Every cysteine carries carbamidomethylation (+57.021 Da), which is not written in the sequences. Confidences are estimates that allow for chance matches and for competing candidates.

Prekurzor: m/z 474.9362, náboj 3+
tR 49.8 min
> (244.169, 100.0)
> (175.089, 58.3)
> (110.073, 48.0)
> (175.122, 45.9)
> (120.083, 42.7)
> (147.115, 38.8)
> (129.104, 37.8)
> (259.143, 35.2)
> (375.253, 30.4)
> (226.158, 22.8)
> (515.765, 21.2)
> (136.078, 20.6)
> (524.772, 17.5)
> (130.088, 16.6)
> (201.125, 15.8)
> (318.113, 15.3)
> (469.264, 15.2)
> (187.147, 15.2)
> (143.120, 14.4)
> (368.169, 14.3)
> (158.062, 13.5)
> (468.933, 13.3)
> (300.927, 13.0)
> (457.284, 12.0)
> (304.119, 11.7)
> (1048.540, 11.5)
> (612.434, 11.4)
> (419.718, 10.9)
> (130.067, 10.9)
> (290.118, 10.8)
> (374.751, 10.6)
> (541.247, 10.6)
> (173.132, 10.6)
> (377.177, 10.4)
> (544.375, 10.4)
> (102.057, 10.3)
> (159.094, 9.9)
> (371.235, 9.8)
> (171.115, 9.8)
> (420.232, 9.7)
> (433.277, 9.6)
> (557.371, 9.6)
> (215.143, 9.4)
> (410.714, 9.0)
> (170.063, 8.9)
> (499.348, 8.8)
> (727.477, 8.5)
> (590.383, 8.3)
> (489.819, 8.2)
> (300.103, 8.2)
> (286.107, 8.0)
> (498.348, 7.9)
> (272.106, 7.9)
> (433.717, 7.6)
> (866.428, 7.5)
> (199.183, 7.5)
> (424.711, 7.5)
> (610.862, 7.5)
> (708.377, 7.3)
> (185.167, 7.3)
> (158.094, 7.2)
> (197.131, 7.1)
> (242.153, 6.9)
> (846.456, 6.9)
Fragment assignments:
ion	m/z
y1	147.12
y2	244.17
y5	557.37
y7	727.48
y11++	610.86
b2	318.11
b6++	377.18
b7	866.43
b7++	433.72
y1-H2O	129.10
y1-NH3	130.09
y2-H2O	226.16
b2-H2O	300.10
b4-H2O	541.25
b6-H2O++	368.17
b7-H2O++	424.71
b9-H2O	1048.54
b9-H2O++	524.77
a1	175.09
a2	290.12
prec-H2O+++	468.93
prec-NH3+++	469.26
int GI-CO	143.12
int GI	171.12
int VT-CO	173.13
int TI-CO	187.15
int TI-H2O	197.13
int VT	201.13
int TI	215.14
int LQ	242.15
int GIVT	371.24
immonium H	110.07
immonium W	159.09
Peptide matches:
1. W(ox)DLQHGIVTIPK | strong, 90%
Formula: C66H103N17O18 | Calculated mass: 1421.7667 Da | Share of listed intensity explained: 58% | Bond coverage: 7 of 11 | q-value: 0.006

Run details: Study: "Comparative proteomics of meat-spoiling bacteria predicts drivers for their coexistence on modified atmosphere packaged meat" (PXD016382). The digest was prepared with trypsin. The instrument in this experiment was Q Exactive HF-X; ions were fragmented by HCD.